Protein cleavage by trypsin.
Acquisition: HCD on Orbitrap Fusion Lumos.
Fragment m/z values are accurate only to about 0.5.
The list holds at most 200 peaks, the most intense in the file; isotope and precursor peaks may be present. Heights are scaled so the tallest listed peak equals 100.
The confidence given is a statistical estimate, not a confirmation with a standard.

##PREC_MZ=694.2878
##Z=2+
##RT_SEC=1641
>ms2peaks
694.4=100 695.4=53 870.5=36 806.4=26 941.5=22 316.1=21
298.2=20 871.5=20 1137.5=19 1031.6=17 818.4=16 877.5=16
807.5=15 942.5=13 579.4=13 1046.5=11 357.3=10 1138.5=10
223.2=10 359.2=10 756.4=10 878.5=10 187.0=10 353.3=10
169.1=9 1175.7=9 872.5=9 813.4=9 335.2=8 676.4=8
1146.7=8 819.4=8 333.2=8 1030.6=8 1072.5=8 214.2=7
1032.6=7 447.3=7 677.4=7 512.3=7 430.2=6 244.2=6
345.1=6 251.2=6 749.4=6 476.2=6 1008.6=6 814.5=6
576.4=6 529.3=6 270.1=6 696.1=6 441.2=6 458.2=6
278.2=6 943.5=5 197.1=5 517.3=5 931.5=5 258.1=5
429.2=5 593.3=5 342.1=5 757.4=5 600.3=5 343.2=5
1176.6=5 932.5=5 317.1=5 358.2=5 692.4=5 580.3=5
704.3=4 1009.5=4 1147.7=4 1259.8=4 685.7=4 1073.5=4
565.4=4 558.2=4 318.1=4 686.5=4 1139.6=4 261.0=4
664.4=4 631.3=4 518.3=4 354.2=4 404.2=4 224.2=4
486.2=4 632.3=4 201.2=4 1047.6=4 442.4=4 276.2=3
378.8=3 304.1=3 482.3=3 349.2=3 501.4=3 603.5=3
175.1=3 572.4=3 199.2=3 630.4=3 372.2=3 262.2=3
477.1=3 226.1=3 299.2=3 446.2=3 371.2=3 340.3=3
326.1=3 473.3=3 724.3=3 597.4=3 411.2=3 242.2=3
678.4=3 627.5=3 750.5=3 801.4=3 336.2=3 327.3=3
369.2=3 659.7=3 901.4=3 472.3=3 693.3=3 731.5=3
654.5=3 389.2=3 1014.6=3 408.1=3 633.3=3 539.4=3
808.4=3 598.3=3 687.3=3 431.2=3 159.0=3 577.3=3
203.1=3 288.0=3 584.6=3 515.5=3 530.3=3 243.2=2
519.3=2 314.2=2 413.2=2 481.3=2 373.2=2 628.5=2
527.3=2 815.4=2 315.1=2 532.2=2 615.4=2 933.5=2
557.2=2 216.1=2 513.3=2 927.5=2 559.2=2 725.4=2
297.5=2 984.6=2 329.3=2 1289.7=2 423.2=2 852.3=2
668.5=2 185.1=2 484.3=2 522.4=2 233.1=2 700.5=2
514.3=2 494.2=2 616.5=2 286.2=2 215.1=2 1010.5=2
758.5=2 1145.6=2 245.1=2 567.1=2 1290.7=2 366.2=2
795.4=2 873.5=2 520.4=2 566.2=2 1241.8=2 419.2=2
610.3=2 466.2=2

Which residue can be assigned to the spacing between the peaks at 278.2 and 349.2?
Gap: 71.0 | Match: alanine (A) | Residue mass: 71.0

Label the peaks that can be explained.
870.5 [y8] | 941.5 [y9] | 316.1 [b3] | 298.2 [b3-H2O] | 871.5 [y8 iso1] | 942.5 [y9 iso1] | 756.4 [y6] | 187.0 [b2] | 169.1 [b2-H2O] | 813.4 [y7] | 1072.5 [y10] | 447.3 [b4] | 512.3 [y4] | 814.5 [y7 iso1] | 278.2 [y2] | 429.2 [b4-H2O] | 757.4 [y6 iso1] | 1073.5 [y10 iso1] | 518.3 [b5] | 349.2 [y3] | 557.2 [b6-H2O] | 513.3 [y4 iso1] | 795.4 [y7-H2O] | 419.2 [a4]

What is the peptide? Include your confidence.
#1 EGEMAGGPM(+15.99)YAMK	0.99

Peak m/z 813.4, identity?
The annotation at m/z 813.4 is y7, which stands for the last 7 residues (GPMYAMK), charge 1+.

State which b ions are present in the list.
b2, b3, b4 and b5.